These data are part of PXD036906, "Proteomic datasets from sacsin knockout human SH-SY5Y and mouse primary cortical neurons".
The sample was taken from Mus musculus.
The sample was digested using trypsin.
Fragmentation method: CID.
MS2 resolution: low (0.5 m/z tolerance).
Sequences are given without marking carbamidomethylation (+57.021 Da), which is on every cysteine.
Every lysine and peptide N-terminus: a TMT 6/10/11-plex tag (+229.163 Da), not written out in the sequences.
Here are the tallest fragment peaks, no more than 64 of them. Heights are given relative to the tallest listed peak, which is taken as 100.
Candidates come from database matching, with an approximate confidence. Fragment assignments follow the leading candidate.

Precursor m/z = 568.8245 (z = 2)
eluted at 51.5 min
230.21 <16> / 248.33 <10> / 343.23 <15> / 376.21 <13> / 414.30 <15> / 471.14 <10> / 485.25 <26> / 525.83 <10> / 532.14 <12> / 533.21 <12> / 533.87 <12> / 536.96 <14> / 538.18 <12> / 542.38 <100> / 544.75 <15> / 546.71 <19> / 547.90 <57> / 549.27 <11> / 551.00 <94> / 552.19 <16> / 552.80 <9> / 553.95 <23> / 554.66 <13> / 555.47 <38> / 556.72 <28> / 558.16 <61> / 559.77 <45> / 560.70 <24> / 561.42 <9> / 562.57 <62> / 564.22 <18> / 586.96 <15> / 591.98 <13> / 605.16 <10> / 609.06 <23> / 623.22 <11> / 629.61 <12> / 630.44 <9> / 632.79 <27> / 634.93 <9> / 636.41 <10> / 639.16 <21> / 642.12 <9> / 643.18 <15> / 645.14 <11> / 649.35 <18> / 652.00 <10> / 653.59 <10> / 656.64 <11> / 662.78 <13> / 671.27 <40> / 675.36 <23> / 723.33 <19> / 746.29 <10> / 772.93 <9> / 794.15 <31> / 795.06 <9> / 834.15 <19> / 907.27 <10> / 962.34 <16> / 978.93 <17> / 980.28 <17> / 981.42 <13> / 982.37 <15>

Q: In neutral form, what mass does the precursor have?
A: 1135.634 Da; that is (m/z − 1.00728) times 2.

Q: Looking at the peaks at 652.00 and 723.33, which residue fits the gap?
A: Measured gap 71.33 versus residue mass 71.04: a match to alanine (A).

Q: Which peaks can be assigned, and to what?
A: 652.00: y4+; 723.33: y5+ +A; 794.15: y6+ +A; 343.23: b1+ +L; 414.30: b2+ +A; 485.25: b3+ +A; 671.27: b4+ +W; 834.15: b5+ +Y; 962.34: b6+ +Q; 559.77: p-H2O++; 795.06: y6+ 13C

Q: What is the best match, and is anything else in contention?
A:
#1 LAAWYQR (firm, 98%)

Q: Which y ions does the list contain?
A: y4, y5 and y6.

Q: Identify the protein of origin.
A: Glutathione S-transferase theta-1 (Gstt1, Q64471), residues 191 to 197.

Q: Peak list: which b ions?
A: b1, b2, b3, b4, b5 and b6.

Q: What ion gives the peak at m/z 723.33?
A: Peak at m/z 723.33, assigned y5+: the last 5 residues (AWYQR), charge 1+.